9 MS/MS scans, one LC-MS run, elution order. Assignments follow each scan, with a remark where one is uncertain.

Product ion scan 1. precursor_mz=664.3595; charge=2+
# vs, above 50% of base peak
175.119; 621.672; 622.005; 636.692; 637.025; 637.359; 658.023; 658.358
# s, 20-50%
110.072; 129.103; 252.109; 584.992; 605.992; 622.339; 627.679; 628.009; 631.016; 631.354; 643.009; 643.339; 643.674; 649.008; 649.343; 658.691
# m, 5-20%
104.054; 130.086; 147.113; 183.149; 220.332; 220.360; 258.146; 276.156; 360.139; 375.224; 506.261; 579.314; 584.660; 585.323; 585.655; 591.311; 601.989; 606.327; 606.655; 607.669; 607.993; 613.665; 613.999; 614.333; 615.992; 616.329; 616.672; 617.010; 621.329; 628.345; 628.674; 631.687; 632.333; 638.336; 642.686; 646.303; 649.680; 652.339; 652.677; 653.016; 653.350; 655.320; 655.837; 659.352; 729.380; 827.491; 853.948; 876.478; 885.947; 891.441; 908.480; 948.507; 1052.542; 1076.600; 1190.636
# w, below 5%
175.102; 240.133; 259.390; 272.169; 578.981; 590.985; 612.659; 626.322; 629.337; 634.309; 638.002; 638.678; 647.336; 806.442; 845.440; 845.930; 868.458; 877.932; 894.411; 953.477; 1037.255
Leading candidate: HNKEITVMVEK
Confidence: 90%
Share of listed intensity explained: 14%
From protein: Golgin subfamily A member 4 (GOLGA4, Q13439)
Annotated peaks: 104.054 [immonium M], 110.072 [immonium H], 129.103 [y1-H2O], 130.086 [y1-NH3], 147.113 [y1], 252.109 [b2], 258.146 [y2-H2O], 276.156 [y2], 375.224 [y3], 506.261 [y4], 591.311 [b10++], 622.339 [b5], 655.837 [p-NH3++], 948.507 [y8], 953.477 [b8], 1052.542 [b9], 1076.600 [y9], 1190.636 [y10]

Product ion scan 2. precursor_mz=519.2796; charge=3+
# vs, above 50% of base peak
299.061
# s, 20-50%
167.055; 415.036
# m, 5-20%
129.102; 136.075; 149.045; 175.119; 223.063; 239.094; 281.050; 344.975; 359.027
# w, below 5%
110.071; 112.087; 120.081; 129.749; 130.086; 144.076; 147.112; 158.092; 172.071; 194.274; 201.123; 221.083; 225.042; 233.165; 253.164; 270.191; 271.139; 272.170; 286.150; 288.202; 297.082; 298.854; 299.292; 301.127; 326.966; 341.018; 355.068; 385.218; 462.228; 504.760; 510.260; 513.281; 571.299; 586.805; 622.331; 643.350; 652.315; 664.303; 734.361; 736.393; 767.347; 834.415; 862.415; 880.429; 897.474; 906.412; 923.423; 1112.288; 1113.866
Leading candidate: NGVIFQEGGEKHLK
Confidence: 90%
Share of listed intensity explained: 9%
From protein: THO complex subunit 2 (THOC2, Q8NI27)
Annotated peaks: 110.071 [immonium H], 120.081 [immonium F], 129.102 [y1-H2O], 130.086 [y1-NH3], 144.076 [a2], 147.112 [y1], 172.071 [b2], 271.139 [b3], 504.760 [y9-NH3++], 586.805 [y10++], 643.350 [y11++], 897.474 [y8]

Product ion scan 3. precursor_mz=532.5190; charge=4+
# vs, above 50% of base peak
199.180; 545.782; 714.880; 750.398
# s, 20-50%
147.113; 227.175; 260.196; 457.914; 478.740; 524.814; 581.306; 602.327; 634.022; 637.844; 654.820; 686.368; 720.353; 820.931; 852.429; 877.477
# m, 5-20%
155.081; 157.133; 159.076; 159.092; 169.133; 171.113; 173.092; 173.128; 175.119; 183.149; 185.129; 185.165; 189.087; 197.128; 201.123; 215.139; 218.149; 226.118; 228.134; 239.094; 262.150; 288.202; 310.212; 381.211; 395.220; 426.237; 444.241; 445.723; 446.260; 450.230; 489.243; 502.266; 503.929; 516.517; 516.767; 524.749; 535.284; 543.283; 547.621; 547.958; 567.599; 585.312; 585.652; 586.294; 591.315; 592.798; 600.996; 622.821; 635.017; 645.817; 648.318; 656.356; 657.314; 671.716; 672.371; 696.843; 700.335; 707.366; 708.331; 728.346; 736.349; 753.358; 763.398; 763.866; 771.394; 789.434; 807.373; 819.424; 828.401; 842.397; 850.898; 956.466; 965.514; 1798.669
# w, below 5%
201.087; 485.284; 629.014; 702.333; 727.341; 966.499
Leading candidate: TDKVFEVM[Oxidation]LATDRSHYAK
Confidence: 98%
Share of listed intensity explained: 18%
From protein: Protein-L-isoaspartate(D-aspartate) O-methyltransferase (PCMT1, P22061)
Annotated peaks: 147.113 [y1], 173.092 [b3++], 189.087 [a2], 201.123 [y2-NH3], 218.149 [y2], 381.211 [y3], 426.237 [b4-H2O], 444.241 [b4], 489.243 [y8++], 516.517 [p-CH4SO++++], 516.767 [p-CH4SO++++ M+1], 581.306 [y10++], 591.315 [b5], 622.821 [y11-CH4SO++], 645.817 [y11-H2O++], 654.820 [y11++], 720.353 [b6], 753.358 [b13-NH3++], 819.424 [b7]

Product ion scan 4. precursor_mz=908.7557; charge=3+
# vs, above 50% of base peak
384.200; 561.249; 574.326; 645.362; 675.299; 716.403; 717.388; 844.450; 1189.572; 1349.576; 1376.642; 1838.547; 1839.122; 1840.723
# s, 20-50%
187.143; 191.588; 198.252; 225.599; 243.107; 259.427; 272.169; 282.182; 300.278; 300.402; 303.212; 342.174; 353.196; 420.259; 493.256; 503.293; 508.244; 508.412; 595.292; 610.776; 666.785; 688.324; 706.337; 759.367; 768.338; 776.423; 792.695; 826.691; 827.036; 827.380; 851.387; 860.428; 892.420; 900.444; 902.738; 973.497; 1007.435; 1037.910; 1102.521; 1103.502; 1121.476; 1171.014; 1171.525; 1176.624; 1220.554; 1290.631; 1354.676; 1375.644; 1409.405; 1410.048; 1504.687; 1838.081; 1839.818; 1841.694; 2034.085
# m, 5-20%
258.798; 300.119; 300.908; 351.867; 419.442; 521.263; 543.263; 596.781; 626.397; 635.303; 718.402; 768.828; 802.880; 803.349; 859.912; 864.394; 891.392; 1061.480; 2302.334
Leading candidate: VFHHNAWDNVEWSEEQAAAAERK
Confidence: 99%
Share of listed intensity explained: 49%
Annotated peaks: 303.212 [y2], 342.174 [internal QAAA], 384.200 [b3], 503.293 [y4], 521.263 [b4], 543.263 [y10-NH3++], 561.249 [b9++], 574.326 [y5], 595.292 [y11++], 610.776 [b10++], 635.303 [b5], 645.362 [y6], 666.785 [b11-NH3++], 675.299 [b11++], 688.324 [y12++], 706.337 [b6], 716.403 [y7], 768.338 [b12++], 803.349 [b13-NH3++], 844.450 [y8], 892.420 [b7], 902.738 [p-H2O+++], 973.497 [y9], 1007.435 [b8], 1102.521 [y19++], 1121.476 [b9], 1171.014 [y20++], 1171.525 [y20++ M+1], 1189.572 [y11], 1220.554 [b10], 1349.576 [b11], 1375.644 [y12], 1376.642 [y12 M+1], 1504.687 [y13]

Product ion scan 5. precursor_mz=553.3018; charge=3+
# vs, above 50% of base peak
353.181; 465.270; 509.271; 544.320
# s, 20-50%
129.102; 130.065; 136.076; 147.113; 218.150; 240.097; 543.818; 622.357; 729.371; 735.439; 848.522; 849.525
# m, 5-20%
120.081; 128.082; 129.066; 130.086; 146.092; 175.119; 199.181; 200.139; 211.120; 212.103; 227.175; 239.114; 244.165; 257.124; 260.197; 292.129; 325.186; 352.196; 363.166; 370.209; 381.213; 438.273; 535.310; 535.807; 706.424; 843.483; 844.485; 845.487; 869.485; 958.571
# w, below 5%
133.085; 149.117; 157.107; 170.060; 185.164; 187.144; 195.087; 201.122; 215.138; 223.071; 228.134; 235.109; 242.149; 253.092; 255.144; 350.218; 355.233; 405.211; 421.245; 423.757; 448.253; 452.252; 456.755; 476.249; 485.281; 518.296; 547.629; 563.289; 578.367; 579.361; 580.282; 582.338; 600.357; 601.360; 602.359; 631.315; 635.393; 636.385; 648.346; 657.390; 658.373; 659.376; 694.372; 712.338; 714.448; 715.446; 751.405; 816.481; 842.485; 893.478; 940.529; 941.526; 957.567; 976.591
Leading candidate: RGGMIVDPLRSGFPR
Confidence: 75%
Next best: none of these 25%
Annotated peaks: 120.081 [immonium F], 157.107 [y1-H2O], 175.119 [y1], 255.144 [y2-NH3], 456.755 [y8-NH3++], 465.270 [y8++], 547.629 [p-NH3+++], 563.289 [y5], 694.372 [y12++], 712.338 [b7-NH3], 729.371 [b7], 751.405 [y14++]

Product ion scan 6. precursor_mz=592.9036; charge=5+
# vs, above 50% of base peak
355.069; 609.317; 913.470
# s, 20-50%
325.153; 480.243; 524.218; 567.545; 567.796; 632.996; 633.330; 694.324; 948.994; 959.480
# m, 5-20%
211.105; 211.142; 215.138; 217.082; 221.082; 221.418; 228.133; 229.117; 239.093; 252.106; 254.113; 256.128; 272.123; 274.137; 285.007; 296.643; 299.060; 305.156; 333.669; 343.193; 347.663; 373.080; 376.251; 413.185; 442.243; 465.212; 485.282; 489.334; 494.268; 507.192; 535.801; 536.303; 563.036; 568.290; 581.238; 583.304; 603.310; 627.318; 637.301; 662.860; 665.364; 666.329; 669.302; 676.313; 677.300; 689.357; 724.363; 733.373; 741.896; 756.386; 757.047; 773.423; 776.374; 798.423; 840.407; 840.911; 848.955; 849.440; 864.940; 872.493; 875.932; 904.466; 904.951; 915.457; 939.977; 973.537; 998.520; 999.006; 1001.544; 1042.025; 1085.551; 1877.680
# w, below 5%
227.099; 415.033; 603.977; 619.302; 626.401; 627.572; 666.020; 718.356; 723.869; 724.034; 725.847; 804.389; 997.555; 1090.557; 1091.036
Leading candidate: GGHSGQLGPSSVAPSFRPEDELEHLTKK
Confidence: 99%
Share of listed intensity explained: 43%
From protein: Lipoma-preferred partner (LPP, Q93052)
Annotated peaks: 252.106 [b3], 254.113 [internal PSS-H2O], 256.128 [internal APS], 272.123 [internal PSS], 274.137 [internal SSV], 347.663 [b8++], 376.251 [y3], 489.334 [y4], 507.192 [b6-NH3], 524.218 [b6], 609.317 [y15+++], 619.302 [b7-H2O], 626.401 [y5], 632.996 [y16+++], 633.330 [y16+++ M+1], 637.301 [b7], 666.020 [y17+++], 666.329 [a8], 676.313 [b8-H2O], 677.300 [b8-NH3], 694.324 [b8], 724.034 [y19+++], 724.363 [y19+++ M+1], 756.386 [y20+++], 864.940 [y14++], 904.466 [y15-H2O++], 904.951 [y15-NH3++], 913.470 [y15++], 939.977 [y16-H2O++], 948.994 [y16++], 997.555 [y8], 998.520 [y17++], 1042.025 [y18++], 1085.551 [y19++]

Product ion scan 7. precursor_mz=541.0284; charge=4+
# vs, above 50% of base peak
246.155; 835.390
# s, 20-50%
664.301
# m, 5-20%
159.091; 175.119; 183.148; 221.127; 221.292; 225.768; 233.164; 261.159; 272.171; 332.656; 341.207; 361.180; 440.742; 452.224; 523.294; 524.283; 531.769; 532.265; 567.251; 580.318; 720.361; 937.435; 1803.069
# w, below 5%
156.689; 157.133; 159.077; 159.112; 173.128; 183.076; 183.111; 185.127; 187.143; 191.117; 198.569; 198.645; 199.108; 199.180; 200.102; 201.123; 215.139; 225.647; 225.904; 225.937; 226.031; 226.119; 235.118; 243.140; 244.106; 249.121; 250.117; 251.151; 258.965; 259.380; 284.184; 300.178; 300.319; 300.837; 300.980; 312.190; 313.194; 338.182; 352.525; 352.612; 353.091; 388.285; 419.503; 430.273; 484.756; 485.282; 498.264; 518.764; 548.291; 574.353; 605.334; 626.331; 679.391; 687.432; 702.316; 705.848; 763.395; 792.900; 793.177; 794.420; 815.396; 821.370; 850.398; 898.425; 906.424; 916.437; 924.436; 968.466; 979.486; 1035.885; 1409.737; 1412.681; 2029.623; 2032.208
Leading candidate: FLELHLEDKVSSVPDNYR
Confidence: 99%
Share of listed intensity explained: 19%
From protein: Diphthine--ammonia ligase (DPH6, Q7L8W6)
Annotated peaks: 175.119 [y1], 233.164 [a2], 261.159 [b2], 332.656 [y5++], 338.182 [y2], 452.224 [y3], 567.251 [y4], 664.301 [y5], 850.398 [y7], 937.435 [y8], 979.486 [b8-H2O]

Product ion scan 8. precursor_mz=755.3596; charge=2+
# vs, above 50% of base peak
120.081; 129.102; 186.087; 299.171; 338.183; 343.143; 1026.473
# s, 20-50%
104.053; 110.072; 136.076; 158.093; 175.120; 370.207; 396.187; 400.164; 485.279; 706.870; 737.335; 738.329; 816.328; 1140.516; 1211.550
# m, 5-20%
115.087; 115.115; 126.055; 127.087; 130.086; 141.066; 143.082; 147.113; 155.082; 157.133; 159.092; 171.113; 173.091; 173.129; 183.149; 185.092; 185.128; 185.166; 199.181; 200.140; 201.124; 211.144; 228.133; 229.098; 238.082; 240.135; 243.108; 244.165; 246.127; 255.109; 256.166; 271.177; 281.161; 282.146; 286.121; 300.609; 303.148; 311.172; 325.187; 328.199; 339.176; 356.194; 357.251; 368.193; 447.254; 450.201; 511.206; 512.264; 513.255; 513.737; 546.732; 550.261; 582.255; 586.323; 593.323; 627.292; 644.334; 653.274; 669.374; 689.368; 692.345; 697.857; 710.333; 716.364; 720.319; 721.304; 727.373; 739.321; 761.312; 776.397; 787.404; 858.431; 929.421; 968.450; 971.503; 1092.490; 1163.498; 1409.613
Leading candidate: NALANPLYCPDYR
Confidence: 99%
Share of listed intensity explained: 38%
From protein: Cytochrome b-c1 complex subunit 2, mitochondrial (UQCRC2, P22695)
Annotated peaks: 136.076 [immonium Y], 158.093 [a2], 175.120 [y1], 186.087 [b2], 256.166 [internal ALA], 271.177 [a3], 281.161 [b3-H2O], 282.146 [b3-NH3], 299.171 [b3], 325.187 [internal NPL], 338.183 [y2], 370.207 [b4], 400.164 [y6-NH3++], 513.737 [y8++], 550.261 [y4], 653.274 [y5], 816.328 [y6], 929.421 [y7], 1026.473 [y8], 1140.516 [y9], 1211.550 [y10]

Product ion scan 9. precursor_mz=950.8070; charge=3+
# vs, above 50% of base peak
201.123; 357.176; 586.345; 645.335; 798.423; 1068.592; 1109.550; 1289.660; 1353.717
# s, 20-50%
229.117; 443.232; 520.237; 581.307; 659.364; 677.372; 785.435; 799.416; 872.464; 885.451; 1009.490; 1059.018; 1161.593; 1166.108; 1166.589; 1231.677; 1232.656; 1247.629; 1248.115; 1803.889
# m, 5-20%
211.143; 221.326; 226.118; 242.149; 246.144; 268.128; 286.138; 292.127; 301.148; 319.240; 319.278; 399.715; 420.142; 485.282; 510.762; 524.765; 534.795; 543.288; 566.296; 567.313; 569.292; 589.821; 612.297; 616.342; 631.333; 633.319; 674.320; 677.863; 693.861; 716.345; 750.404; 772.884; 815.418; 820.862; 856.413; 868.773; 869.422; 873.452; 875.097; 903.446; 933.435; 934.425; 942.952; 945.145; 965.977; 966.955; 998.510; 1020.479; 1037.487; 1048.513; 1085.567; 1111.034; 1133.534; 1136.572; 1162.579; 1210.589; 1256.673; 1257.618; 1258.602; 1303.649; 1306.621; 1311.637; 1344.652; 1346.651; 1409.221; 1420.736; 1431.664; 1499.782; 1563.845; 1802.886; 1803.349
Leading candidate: DLQYITVSKEELSSGDSLSPDPWKR
Confidence: 99%
Share of listed intensity explained: 37%
From protein: Afadin (AFDN, P55196)
Annotated peaks: 201.123 [a2], 229.117 [b2], 357.176 [b3], 399.715 [y6++], 443.232 [y7++], 520.237 [b4], 543.288 [y9++], 586.345 [y4], 633.319 [b5], 716.345 [y13++], 772.884 [y14++], 798.423 [y6], 815.418 [b7-H2O], 885.451 [y7], 903.446 [b8-NH3], 965.977 [y17++], 1009.490 [y18++], 1059.018 [y19++], 1085.567 [y9], 1109.550 [y20++], 1247.629 [y22++], 1257.618 [y11], 1311.637 [y23++], 1344.652 [y12], 1431.664 [y13]

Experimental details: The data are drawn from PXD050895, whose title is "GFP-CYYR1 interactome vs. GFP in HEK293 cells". The sample originates from Homo sapiens. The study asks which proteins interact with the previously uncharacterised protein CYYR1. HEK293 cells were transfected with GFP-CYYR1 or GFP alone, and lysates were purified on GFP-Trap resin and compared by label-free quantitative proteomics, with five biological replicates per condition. The sample: strain: HEK293; material: cell lysate; extract: GFP-Trap affinity pull-down. The proteins underwent trypsin digestion. Acquisition details: instrument Q Exactive HF-X, fragmentation HCD.